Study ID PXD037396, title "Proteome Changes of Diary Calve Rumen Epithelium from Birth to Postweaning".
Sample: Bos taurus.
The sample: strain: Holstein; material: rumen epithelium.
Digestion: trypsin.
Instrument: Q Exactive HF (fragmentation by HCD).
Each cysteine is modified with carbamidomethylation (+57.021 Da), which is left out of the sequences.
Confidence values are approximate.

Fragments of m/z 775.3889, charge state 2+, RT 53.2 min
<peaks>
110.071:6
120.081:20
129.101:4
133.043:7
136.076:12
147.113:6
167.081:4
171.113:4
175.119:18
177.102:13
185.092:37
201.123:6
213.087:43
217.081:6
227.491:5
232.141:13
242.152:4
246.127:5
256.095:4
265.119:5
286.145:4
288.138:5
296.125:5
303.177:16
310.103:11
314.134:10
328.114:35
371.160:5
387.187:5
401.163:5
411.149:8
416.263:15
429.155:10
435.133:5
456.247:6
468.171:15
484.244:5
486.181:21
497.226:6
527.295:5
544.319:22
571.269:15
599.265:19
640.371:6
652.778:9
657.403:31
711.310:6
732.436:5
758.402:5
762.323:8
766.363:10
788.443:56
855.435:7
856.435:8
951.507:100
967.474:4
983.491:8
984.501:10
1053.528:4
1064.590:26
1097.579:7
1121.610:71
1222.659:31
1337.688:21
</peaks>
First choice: DPDTGLYMLQLAGR
Match confidence: secure
Mods: none; Molecular formula: C67H108N18O22S; Calculated monoisotopic mass: 1548.7606 Da; Precursor error: +1.7 ppm; Matched intensity: 76%; Bonds covered: 12 of 13; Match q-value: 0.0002; Species: Bos taurus; Neutral mass: 1548.763 Da; Order not shown by the fragments: D1-P2
Assigned peaks: imm. Y at 136.08, internal GL at 171.11, y1 at 175.12, a2 at 185.09, b2 at 213.09, internal DT at 217.08, y2 at 232.14, internal LQ at 242.15, internal PDT-H2O at 296.13, y3 at 303.18, b3-H2O at 310.10, internal PDT at 314.13, b3 at 328.11, internal DTGL at 387.19, b4-H2O at 411.15, y4 at 416.26, b5-H2O at 468.17, b5 at 486.18, y5-NH3 at 527.30, y5 at 544.32, a6 at 571.27, b6 at 599.27, y6-NH3 at 640.37, y6 at 657.40, b7 at 762.32, y7 at 788.44, y8 at 951.51, y9 at 1064.59, y10 at 1121.61, y11 at 1222.66, y12 at 1337.69